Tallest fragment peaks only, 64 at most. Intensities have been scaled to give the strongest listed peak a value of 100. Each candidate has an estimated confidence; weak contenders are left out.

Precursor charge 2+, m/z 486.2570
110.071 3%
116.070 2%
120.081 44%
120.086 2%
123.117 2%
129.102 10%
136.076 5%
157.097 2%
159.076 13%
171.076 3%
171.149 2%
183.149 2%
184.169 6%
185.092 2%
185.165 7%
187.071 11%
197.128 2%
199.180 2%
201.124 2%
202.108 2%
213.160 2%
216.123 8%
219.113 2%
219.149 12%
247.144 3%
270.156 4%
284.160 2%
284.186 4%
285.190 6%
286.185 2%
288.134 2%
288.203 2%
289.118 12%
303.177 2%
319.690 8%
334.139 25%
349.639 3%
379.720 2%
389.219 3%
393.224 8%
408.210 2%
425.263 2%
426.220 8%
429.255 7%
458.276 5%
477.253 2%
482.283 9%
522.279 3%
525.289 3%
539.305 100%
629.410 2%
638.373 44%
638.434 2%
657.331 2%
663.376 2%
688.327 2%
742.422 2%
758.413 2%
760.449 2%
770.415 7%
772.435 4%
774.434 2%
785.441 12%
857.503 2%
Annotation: {"y2": 288.203, "y3": 425.263, "y4": 482.283, "y5": 539.305, "y5^2": 270.156, "y6": 638.373, "y6^2": 319.690, "y7": 785.441, "y7^2": 393.224, "b2": 187.071, "b3": 334.139, "y5-NH3": 522.279, "a2": 159.076, "precursor-H2O^2": 477.253, "internal VG-CO": 129.102, "internal VG": 157.097, "internal AF": 219.113, "internal FV-CO": 219.149, "internal FV": 247.144, "internal GGHR": 408.210, "imm. H": 110.071, "imm. F": 120.081}
Proposed sequence: DAFVGGHRI, probability 99%
Modifications: none
Precursor mass error: +1.0 ppm
Explained intensity: 70%
Cleavages seen: 6 of 8
Source protein: Phospholipid-transporting ATPase ABCA3 (ABCA3, Q99758)
Location: 1439-1447

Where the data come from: Sample: Homo sapiens. Recorded for this sample: extract: HLA-I bound peptides (immunoprecipitation). No protease step here; the peptides were measured undigested. Spectra were acquired by HCD fragmentation; the instrument was Orbitrap Fusion Lumos.